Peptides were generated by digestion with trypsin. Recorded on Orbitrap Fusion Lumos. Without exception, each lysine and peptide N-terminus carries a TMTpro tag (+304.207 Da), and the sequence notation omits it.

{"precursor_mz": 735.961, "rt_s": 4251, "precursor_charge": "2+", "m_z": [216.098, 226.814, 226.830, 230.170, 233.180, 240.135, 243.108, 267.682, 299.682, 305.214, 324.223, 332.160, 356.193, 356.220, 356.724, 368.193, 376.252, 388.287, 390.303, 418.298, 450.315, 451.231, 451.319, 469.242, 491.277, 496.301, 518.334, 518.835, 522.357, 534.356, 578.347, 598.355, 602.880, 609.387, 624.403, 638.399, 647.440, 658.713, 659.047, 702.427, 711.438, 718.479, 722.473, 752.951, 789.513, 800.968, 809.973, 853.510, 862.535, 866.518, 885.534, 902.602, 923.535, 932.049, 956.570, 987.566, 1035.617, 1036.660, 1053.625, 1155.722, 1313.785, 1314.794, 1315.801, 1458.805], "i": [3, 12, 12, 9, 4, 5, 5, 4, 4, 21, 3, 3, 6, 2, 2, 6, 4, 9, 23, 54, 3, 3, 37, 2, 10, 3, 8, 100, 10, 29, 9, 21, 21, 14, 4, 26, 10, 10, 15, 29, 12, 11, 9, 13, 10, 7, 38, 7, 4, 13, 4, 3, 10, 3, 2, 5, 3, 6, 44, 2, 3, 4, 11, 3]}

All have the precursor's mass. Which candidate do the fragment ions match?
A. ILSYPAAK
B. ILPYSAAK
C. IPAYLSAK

C: IPAYLSAK.

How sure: very strong, 99%
Fragment matches: y1 +K (451.319); y2 +A (522.357); y3 +S (609.387); y4 +L (722.473); y5 +Y (885.534); y6 +A (956.570); y7 +P (1053.625); b1 +I (418.298); b5 (862.535); y7-H2O (1035.617); a1 (390.303); internal PAY (332.160); tag ion (305.214)